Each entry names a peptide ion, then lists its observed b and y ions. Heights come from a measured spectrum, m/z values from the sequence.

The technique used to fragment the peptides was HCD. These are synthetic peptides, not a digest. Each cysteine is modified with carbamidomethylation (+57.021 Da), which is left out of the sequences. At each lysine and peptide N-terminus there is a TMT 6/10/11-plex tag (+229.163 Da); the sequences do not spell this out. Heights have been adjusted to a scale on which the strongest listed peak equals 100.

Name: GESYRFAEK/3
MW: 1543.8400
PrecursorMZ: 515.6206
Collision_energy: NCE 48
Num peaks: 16
287.192 30 b1
376.276 85 y1
411.719 25 b5++
416.234 75 b2
440.266 2 y5++
485.253 20 b6++
503.266 100 b3
505.318 48 y2
520.772 4 b7++
521.798 2 y6++
565.314 10 y7++
576.355 48 y3
585.293 7 b8++
629.835 3 y8++
666.330 28 b4
723.424 31 y4

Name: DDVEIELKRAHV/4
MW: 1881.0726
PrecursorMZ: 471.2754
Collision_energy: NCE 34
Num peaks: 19
118.086 4 y1
255.145 6 y2
326.182 2 y3
345.197 13 b1
361.228 2 y7+++
398.922 3 y8+++
420.274 4 y5++
460.224 100 b2
476.816 20 y6++
482.283 1 y4
519.640 3 b9+++
541.338 56 y7++
543.319 3 b10+++
559.292 42 b3
589.005 8 b11+++
597.880 51 y8++
662.401 22 y9++
688.335 29 b4
801.419 2 b5

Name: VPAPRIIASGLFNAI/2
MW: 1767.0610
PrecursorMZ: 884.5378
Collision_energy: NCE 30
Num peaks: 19
203.139 3 y2
317.182 3 y3
329.239 100 b1
464.250 2 y4
497.328 3 b3
524.347 2 b8++
596.374 2 b10++
652.916 13 b11++
720.422 5 y14++
726.450 25 b12++
783.472 74 b13++
818.990 68 b14++
1047.688 2 b8
1134.720 1 b9
1191.741 2 b10
1271.747 2 y12
1304.825 5 b11
1439.837 42 y14
1451.894 3 b12

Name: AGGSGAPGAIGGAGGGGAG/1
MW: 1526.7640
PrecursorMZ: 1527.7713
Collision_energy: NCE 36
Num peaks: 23
301.207 20 b1
318.141 1 y5
358.229 11 b2
375.162 4 y6
415.250 16 b3
446.199 2 y7
502.282 25 b4
503.221 4 y8
559.304 72 b5
560.242 8 y9
630.341 100 b6
673.326 2 y10
727.394 5 b7
784.415 42 b8
855.452 62 b9
898.438 18 y13
968.536 18 b10
1025.558 10 b11
1082.579 10 b12
1153.616 4 b13
1210.638 3 b14
1324.681 2 b16
1381.702 2 b17

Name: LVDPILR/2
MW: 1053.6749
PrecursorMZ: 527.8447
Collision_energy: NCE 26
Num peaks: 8
175.119 8 y1
343.254 2 b1
442.323 1 b2
498.340 99 y4
557.350 100 b3
712.435 1 y6
767.486 4 b5
880.570 4 b6

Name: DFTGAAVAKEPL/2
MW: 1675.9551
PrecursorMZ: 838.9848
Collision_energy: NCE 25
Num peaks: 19
229.155 4 y2
345.197 14 b1
492.266 6 b2
593.313 8 b3
650.335 3 b4
660.390 22 b9++
715.455 6 y4
721.372 8 b5
724.911 100 b10++
773.438 5 b11++
786.492 13 y5
792.409 10 b6
885.561 6 y6
891.477 14 b7
956.598 7 y7
962.514 5 b8
1084.656 6 y9
1185.704 4 y10
1332.772 4 y11

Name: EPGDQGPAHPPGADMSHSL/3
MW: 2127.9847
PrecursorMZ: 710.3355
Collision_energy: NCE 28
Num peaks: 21
110.071 60 immonium H
219.134 10 y2
356.193 12 y3
359.213 15 b1
506.232 45 y10++
559.775 100 b9++
574.265 10 y5
574.761 10 y11++
608.301 7 b10++
628.314 58 b4
751.346 8 y15++
760.329 8 y7
778.371 26 b14++
813.394 16 b6
843.891 12 b15++
885.897 12 y18++
887.407 75 b16++
914.404 22 y9
981.484 26 b8
1011.456 75 y10
1118.543 38 b9

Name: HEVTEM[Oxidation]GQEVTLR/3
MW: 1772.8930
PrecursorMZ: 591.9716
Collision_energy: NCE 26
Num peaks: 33
175.119 17 y1
248.639 10 b2++
288.203 11 y2
298.174 24 b3++
348.698 32 b4++
367.229 13 b1
373.214 4 y6++
389.251 47 y3
401.725 2 y7++
413.219 69 b5++
475.242 28 y8++
486.737 63 b6++
488.319 52 y4
496.272 40 b2
515.247 24 b7++
539.763 5 y9++
579.277 30 b8++
590.287 14 y10++
595.340 73 b3
617.362 85 y5
643.798 31 b9++
693.332 6 b10++
696.388 36 b4
743.856 1 b11++
745.420 25 y6
802.442 100 y7
825.430 45 b5
949.477 35 y8
972.466 9 b6
1029.487 7 b7
1078.520 12 y9
1157.546 1 b8
1179.567 6 y10

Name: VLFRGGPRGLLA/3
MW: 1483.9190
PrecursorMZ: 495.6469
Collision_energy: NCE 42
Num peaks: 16
203.139 39 y2
329.239 100 b1
373.245 27 y4
401.760 5 b5++
430.271 37 b6++
442.323 90 b2
448.775 7 y9++
478.798 10 b7++
522.309 7 y10++
578.851 24 y11++
585.359 5 b9++
589.391 29 b3
626.398 10 y6
683.420 10 y7
740.441 61 y8
956.588 5 b7

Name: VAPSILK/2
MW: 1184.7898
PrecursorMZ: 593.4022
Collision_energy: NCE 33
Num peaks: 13
329.239 77 b1
376.276 29 y1
393.768 3 y5++
400.276 100 b2
429.287 3 y6++
489.360 18 y2
497.328 2 b3
602.444 6 y3
689.476 6 y4
697.445 9 b5
786.529 73 y5
810.529 7 b6
857.566 42 y6

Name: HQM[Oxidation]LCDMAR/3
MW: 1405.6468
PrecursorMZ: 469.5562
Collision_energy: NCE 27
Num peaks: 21
175.119 7 y1
184.118 1 b1++
246.156 5 y2
248.147 52 b2++
321.665 100 b3++
326.631 7 y5++
367.229 45 b1
377.197 22 y3
378.207 22 b4++
383.173 7 y6++
456.690 3 y7++
458.223 5 b5++
492.223 34 y4
495.288 16 b2
515.736 16 b6++
520.720 7 y8++
642.323 7 b3
652.254 63 y5
755.407 4 b4
765.338 32 y6
912.374 4 y7

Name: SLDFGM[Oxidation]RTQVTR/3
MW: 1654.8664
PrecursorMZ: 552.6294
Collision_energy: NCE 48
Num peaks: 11
175.119 68 y1
276.167 11 y2
317.202 33 b1
375.235 11 y3
380.725 6 y6++
430.286 24 b2
503.294 28 y4
545.313 100 b3
604.341 23 y5
692.382 8 b4
749.403 13 b5